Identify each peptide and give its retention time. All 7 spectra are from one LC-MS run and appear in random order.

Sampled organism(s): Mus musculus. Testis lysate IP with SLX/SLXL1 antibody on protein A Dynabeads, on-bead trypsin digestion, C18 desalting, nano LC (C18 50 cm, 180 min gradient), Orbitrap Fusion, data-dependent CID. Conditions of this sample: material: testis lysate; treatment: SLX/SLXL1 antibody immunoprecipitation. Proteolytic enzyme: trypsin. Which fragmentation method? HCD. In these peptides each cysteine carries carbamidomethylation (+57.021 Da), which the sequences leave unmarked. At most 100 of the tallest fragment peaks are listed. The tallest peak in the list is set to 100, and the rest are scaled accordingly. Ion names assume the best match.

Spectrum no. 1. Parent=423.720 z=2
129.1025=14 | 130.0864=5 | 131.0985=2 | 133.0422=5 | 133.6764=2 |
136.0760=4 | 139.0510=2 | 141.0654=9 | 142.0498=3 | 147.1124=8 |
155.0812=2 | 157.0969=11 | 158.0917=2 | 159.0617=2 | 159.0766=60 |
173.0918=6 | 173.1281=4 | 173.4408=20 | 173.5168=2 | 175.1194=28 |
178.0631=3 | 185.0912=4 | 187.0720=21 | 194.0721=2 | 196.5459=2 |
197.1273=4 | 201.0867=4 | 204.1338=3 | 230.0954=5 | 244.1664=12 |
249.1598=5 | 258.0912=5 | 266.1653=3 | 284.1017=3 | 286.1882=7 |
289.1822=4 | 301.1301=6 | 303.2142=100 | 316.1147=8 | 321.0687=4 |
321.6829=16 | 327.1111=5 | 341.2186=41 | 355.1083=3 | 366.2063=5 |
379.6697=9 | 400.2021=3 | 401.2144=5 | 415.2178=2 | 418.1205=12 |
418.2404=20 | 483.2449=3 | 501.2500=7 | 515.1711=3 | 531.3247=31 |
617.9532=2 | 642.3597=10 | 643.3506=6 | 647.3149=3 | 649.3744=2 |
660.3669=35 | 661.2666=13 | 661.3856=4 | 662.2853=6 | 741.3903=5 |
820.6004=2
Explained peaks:
| m/z | ion |
|---|---|
| 175.1194 | y1 +R |
| 303.2142 | y2 +K |
| 418.2404 | y3 +D |
| 531.3247 | y4 +L |
| 266.1653 | y4^2+ |
| 660.3669 | y5 +E |
| 366.2063 | y6^2+ +A |
| 187.0720 | b2 +DA |
| 316.1147 | b3 +E |
| 158.0917 | y1-17 |
| 286.1882 | y2-17 |
| 401.2144 | y3-17 |
| 642.3597 | y5-18 |
| 321.6829 | y5-18^2+ |
| 159.0766 | a2 |
| 173.0918 | internal AE-28 |
| 201.0867 | internal AE |
Putative peptide: DAELDKR
Match probability: 0.99
Lower-ranked matches: none close
Retention time: 25.7 min

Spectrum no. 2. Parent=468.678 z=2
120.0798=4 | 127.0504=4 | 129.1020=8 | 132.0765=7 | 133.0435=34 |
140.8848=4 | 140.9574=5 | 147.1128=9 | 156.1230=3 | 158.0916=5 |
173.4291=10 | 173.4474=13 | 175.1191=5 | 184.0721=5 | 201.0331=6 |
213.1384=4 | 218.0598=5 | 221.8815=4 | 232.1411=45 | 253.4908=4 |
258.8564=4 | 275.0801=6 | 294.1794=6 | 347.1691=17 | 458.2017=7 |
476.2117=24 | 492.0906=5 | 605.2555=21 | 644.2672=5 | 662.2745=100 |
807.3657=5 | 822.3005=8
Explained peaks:
| m/z | ion |
|---|---|
| 175.1191 | y1 +R |
| 232.1411 | y2 +G |
| 347.1691 | y3 +D |
| 476.2117 | y4 +E |
| 605.2555 | y5 +E |
| 662.2745 | y6 +G |
| 822.3005 | y7 +C |
| 275.0801 | b3 +GGC |
| 158.0916 | y1-17 |
| 458.2017 | y4-18 |
| 644.2672 | y6-18 |
| 218.0598 | internal GC |
| 133.0435 | imm(C(cam)) |
Putative peptide: GGCGEEDGR
Match probability: 0.99
Lower-ranked matches: none close
Retention time: 21.0 min

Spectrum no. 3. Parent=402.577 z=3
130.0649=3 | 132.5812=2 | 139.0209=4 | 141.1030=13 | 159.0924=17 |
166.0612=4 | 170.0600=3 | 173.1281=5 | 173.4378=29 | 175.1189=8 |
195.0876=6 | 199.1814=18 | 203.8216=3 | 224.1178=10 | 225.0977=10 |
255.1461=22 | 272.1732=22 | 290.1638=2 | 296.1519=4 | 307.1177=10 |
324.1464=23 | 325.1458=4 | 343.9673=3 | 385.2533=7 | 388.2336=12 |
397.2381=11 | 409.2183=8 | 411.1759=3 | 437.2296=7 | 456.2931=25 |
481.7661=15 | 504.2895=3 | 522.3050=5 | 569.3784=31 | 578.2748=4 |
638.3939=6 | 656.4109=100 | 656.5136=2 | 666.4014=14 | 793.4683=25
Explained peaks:
| m/z | ion |
|---|---|
| 175.1189 | y1 +R |
| 272.1732 | y2 +P |
| 385.2533 | y3 +L |
| 456.2931 | y4 +A |
| 569.3784 | y5 +L |
| 656.4109 | y6 +S |
| 793.4683 | y7 +H |
| 397.2381 | y7^2+ |
| 255.1461 | y2-17 |
| 638.3939 | y6-18 |
| 388.2336 | y7-18^2+ |
| 481.7661 | y8-17^2+ |
| 199.1814 | a2 |
| 225.0977 | internal HS |
| 296.1519 | internal WH-28 |
| 324.1464 | internal WH |
| 409.2183 | internal HSLA |
| 411.1759 | internal WHS |
| 437.2296 | internal IWH |
| 159.0924 | imm(W) |
Putative peptide: IIWHSLALPR
Match probability: 0.99
Lower-ranked matches: none close
Retention time: 93.0 min

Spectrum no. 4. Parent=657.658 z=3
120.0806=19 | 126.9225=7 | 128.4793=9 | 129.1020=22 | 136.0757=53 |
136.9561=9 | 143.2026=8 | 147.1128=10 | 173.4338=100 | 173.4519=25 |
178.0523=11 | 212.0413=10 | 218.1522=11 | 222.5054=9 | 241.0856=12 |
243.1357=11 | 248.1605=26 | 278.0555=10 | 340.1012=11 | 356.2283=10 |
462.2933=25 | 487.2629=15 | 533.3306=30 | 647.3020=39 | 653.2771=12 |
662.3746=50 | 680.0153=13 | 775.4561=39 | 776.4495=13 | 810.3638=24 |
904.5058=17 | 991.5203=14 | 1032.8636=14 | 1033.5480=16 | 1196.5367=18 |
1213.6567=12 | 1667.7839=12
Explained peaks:
| m/z | ion |
|---|---|
| 147.1128 | y1 +K |
| 248.1605 | y2 +T |
| 462.2933 | y4 +TL |
| 533.3306 | y5 +A |
| 662.3746 | y6 +E |
| 775.4561 | y7 +L |
| 904.5058 | y8 +E |
| 1033.5480 | y9 +E |
| 356.2283 | b3 +KIN |
| 647.3020 | b5 +MC |
| 810.3638 | b6 +Y |
| 129.1020 | y1-18 |
| 243.1357 | internal EL |
| 136.0757 | imm(Y) |
Putative peptide: KINMCYQEELEATLTK
Match probability: 0.99
Lower-ranked matches: none close
Retention time: 101.9 min

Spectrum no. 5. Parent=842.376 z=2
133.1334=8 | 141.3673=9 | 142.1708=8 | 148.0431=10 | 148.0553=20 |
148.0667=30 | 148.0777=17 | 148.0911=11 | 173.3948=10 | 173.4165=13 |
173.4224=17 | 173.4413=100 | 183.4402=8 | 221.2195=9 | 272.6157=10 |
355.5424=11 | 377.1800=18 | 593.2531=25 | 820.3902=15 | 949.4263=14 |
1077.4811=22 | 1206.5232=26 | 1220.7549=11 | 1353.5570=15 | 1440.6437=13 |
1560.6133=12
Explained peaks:
| m/z | ion |
|---|---|
| 377.1800 | y3 +SDR |
| 593.2531 | y5 +TD |
| 820.3902 | y7 +QV |
| 949.4263 | y8 +E |
| 1077.4811 | y9 +Q |
| 1206.5232 | y10 +E |
| 1440.6437 | y12 +SF |
Putative peptide: TAASFEQEQVTDSDR
Match probability: 0.99
Lower-ranked matches: none close
Retention time: 62.0 min

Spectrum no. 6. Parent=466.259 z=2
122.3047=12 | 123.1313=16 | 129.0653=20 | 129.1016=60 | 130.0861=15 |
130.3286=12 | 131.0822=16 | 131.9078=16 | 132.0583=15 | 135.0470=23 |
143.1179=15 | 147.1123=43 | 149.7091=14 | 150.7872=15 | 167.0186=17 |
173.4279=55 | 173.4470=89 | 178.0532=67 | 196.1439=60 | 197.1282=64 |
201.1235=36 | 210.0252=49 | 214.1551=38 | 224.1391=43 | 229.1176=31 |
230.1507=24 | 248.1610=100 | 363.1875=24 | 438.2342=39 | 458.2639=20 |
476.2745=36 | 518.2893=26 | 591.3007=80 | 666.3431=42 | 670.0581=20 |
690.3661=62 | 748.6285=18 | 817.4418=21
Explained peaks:
| m/z | ion |
|---|---|
| 147.1123 | y1 +K |
| 248.1610 | y2 +T |
| 363.1875 | y3 +D |
| 476.2745 | y4 +L |
| 591.3007 | y5 +D |
| 690.3661 | y6 +V |
| 129.1016 | y1-18 |
| 130.0861 | y1-17 |
| 230.1507 | y2-18 |
| 458.2639 | y4-18 |
| 224.1391 | b2-18 |
| 438.2342 | b4-18 |
| 666.3431 | b6-18 |
| 214.1551 | a2 |
| 201.1235 | internal DL-28 |
| 229.1176 | internal DL |
Putative peptide: QIVDLDTK
Match probability: 0.99
Lower-ranked matches: none close
Retention time: 64.8 min

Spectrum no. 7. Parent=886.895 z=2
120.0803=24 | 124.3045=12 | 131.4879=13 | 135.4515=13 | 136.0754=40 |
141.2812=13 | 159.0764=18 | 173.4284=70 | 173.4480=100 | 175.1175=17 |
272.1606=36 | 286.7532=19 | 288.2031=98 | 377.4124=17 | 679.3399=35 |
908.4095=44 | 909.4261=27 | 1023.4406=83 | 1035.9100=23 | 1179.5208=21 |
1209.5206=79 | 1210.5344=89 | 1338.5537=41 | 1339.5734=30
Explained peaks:
| m/z | ion |
|---|---|
| 175.1175 | y1 +R |
| 288.2031 | y2 +I |
| 679.3399 | y5 +FED |
| 908.4095 | y7 +ND |
| 1023.4406 | y8 +D |
| 1209.5206 | y9 +W |
| 1338.5537 | y10 +E |
| 159.0764 | b2 +TG |
| 272.1606 | b3 +L |
| 120.0803 | imm(F) |
| 136.0754 | imm(Y) |
| 1210.5344 | y9 13C |
Putative peptide: TGLYEWDNDFEDIR
Match probability: 0.99
Lower-ranked matches: none close
Retention time: 130.6 min